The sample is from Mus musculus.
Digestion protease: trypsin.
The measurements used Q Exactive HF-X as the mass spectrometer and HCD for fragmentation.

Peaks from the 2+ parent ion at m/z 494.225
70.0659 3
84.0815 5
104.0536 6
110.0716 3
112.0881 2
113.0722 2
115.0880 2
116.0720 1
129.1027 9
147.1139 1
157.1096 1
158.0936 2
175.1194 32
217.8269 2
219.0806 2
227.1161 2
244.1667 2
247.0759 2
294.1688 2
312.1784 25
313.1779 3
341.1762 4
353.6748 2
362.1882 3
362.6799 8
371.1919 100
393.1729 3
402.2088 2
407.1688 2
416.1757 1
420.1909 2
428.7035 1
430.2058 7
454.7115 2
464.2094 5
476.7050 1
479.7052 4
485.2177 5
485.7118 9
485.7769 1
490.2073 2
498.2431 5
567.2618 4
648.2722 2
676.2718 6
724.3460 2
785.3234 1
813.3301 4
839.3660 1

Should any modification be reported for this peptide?
No modification to report.

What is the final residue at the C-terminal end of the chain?
It is arginine (R).

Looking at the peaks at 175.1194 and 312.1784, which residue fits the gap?
Between the peaks lies a gap of 137.0590, matching histidine (H), for which the residue mass is 137.0589.

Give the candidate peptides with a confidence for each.
1. MDSRGEHR: 99%

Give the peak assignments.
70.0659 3 ?
84.0815 5 ?
104.0536 6 Imm-M
110.0716 3 Imm-H
112.0881 2 Imm-R-NH3
113.0722 2 ?
115.0880 2 ?
116.0720 1 ?
129.1027 9 ?
147.1139 1 ?
157.1096 1 y1-H2O
158.0936 2 y1-NH3
175.1194 32 y1
217.8269 2 ?
219.0806 2 a2
227.1161 2 ?
244.1667 2 ?
247.0759 2 b2
294.1688 2 y2-H2O
312.1784 25 y2
313.1779 3 ?
341.1762 4 ?
353.6748 2 ?
362.1882 3 y6-H2O++
362.6799 8 y6-NH3++
371.1919 100 y6++
393.1729 3 ?
402.2088 2 ?
407.1688 2 b7++
416.1757 1 ?
420.1909 2 y7-NH3++
428.7035 1 y7++
430.2058 7 int SRGE
454.7115 2 ?
464.2094 5 ?
476.7050 1 ?
479.7052 4 ?
485.2177 5 prec-H2O++
485.7118 9 prec-NH3++
485.7769 1 ?
490.2073 2 b4
498.2431 5 y4
567.2618 4 ?
648.2722 2 ?
676.2718 6 b6
724.3460 2 y6-NH3
785.3234 1 ?
813.3301 4 b7
839.3660 1 ?

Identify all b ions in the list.
b2, b4, b6 and b7.